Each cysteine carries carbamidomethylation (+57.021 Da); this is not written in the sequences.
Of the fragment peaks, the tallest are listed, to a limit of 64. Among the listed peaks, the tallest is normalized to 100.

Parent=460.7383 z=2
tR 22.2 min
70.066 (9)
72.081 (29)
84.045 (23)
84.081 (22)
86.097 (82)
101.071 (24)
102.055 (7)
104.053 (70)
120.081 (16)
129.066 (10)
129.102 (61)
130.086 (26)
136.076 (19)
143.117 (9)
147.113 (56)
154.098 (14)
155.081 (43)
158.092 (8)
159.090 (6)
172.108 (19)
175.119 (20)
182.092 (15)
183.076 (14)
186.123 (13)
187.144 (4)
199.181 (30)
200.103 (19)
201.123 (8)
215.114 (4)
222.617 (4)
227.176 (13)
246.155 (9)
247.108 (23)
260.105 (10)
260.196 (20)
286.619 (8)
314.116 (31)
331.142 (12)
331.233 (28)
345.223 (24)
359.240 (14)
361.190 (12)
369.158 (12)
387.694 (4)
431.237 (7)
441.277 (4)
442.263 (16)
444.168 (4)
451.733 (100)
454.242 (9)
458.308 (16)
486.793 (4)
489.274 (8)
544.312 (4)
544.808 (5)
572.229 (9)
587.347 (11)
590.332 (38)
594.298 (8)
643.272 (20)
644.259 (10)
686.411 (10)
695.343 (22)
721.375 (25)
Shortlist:
#1 QAMMQALK (0.99)
Mods: none; Elemental formula: C38H69N11O11S2; Calculated mass: 919.4619 Da; Explained intensity: 61%; Bond coverage: 5 of 7; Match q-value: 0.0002; Organism: Psylliodes chrysocephalus
What each peak is:
70.066 (9) = ?
72.081 (29) = ?
84.045 (23) = immonium Q-NH3
84.081 (22) = immonium K-NH3
86.097 (82) = immonium L/I
101.071 (24) = a1
102.055 (7) = ?
104.053 (70) = immonium M
120.081 (16) = ?
129.066 (10) = ?
129.102 (61) = y1-H2O
130.086 (26) = y1-NH3
136.076 (19) = ?
143.117 (9) = ?
147.113 (56) = y1
154.098 (14) = ?
155.081 (43) = ?
158.092 (8) = ?
159.090 (6) = ?
172.108 (19) = a2
175.119 (20) = ?
182.092 (15) = b2-H2O
183.076 (14) = b2-NH3
186.123 (13) = ?
187.144 (4) = ?
199.181 (30) = ?
200.103 (19) = b2
201.123 (8) = ?
215.114 (4) = ?
222.617 (4) = ?
227.176 (13) = ?
246.155 (9) = ?
247.108 (23) = ?
260.105 (10) = int(MQ)
260.196 (20) = y2
286.619 (8) = ?
314.116 (31) = b3-NH3
331.142 (12) = b3
331.233 (28) = y3
345.223 (24) = ?
359.240 (14) = ?
361.190 (12) = y6^2+
369.158 (12) = ?
387.694 (4) = ?
431.237 (7) = ?
441.277 (4) = ?
442.263 (16) = y4-NH3
444.168 (4) = b4-H2O
451.733 (100) = precursor-H2O^2+
454.242 (9) = ?
458.308 (16) = ?
486.793 (4) = ?
489.274 (8) = ?
544.312 (4) = ?
544.808 (5) = ?
572.229 (9) = b5-H2O
587.347 (11) = ?
590.332 (38) = y5
594.298 (8) = ?
643.272 (20) = b6-H2O
644.259 (10) = ?
686.411 (10) = ?
695.343 (22) = ?
721.375 (25) = y6

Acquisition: The sample derives from Psylliodes chrysocephalus. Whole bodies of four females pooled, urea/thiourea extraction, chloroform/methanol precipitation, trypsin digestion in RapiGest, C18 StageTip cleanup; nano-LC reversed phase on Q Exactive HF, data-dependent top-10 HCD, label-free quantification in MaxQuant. Experimental condition: material: whole body, adult females (pool of 4). The enzyme used for digestion was trypsin. Peptide fragmentation: HCD.